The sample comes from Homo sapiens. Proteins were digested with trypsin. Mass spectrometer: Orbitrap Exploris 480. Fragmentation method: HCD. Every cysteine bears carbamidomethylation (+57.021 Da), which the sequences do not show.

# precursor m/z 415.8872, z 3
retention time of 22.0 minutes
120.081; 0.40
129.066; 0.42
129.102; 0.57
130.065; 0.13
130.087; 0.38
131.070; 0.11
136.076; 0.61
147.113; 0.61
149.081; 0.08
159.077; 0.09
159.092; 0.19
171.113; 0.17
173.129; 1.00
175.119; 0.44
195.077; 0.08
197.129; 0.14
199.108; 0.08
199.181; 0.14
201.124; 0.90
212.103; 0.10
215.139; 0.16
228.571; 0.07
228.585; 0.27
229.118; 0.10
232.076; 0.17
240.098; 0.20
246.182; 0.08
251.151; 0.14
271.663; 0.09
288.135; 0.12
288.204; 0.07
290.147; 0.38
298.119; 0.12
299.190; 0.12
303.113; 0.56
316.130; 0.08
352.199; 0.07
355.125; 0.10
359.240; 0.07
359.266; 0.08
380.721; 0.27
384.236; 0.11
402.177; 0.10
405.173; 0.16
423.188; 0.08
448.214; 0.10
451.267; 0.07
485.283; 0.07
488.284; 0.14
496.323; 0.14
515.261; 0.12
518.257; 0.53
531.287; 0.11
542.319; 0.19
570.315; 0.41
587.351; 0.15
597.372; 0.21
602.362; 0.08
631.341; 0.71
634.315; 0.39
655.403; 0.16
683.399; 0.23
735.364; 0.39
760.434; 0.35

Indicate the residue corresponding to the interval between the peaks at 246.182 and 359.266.
The gap equals 113.084 and corresponds to leucine or isoleucine (L/I), which has a residue mass of 113.084.

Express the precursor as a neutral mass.
(m/z − 1.00728) × 3 = 1244.640 Da.

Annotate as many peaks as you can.
y1-18 at 129.10, y1-17 at 130.09, immonium Y at 136.08, y1 at 147.11, b2-18 at 240.10, y2 at 246.18, y5^2 at 299.19, THL internal at 352.20, b3-18 at 355.13, y3 at 359.27, y6^2 at 380.72, YTH internal at 402.18, THLV internal at 451.27, y4 at 496.32, IYTH internal at 515.26, y5 at 597.37, y6 at 760.43

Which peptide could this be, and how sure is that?
EQDIYTHLVK
Confidence: 99%

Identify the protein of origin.
CDK5 regulatory subunit-associated protein 2 (CDK5RAP2, Q96SN8), residues 560 to 569.

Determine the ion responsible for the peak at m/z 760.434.
What appears at m/z 760.434 is y6, namely the last 6 residues (YTHLVK), charge 1+.

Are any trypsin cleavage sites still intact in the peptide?
None.

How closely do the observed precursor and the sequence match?
m/z (calc) = 415.8873; error = -0.3 ppm.